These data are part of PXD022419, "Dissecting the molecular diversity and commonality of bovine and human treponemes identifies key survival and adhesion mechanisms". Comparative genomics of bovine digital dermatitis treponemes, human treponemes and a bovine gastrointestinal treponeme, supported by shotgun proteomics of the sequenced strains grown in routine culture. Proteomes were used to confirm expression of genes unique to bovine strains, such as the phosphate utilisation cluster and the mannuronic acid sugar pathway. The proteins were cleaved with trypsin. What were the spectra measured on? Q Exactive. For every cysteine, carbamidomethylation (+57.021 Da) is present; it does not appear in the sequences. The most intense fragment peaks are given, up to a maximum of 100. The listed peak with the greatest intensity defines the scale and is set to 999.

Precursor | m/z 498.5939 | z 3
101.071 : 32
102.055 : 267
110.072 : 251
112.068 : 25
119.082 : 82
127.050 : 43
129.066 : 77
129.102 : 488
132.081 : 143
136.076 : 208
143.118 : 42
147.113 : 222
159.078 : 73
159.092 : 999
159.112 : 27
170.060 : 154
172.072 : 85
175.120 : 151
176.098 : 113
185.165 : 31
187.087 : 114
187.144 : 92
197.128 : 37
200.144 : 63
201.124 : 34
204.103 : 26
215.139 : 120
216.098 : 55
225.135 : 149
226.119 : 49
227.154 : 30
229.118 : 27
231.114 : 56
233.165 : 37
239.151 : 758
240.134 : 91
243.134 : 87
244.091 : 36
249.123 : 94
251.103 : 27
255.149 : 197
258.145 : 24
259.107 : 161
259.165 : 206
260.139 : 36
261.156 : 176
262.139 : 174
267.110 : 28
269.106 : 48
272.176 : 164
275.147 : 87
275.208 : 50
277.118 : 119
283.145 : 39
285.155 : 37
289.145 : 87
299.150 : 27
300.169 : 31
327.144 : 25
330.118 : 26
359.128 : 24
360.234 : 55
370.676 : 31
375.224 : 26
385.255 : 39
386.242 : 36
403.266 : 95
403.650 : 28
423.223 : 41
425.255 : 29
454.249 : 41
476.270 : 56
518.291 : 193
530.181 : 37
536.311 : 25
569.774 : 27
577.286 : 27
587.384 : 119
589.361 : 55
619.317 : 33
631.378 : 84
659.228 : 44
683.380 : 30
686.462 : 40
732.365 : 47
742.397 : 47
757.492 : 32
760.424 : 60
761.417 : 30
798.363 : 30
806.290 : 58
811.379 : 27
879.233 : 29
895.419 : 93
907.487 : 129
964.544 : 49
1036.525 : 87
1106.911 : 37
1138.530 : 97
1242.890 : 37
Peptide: GTWLEFEIDQKK, very strong
Formula: C69H104N16O21; Cleavages seen: 9 of 11; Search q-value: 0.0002; Residues whose order the peaks leave open: G1-T2, W3-L4
Matched peaks:
101.07 imm. Q
102.06 imm. E
129.10 y_1-H2O
147.11 y_1
159.08 b_2
159.09 imm. W
275.21 y_2
327.14 b_3-H2O
385.26 y_3-H2O
386.24 y_3-NH3
403.27 y_3
454.25 y_7²⁺
518.29 y_4
631.38 y_5
760.42 y_6
907.49 y_7
1036.53 y_8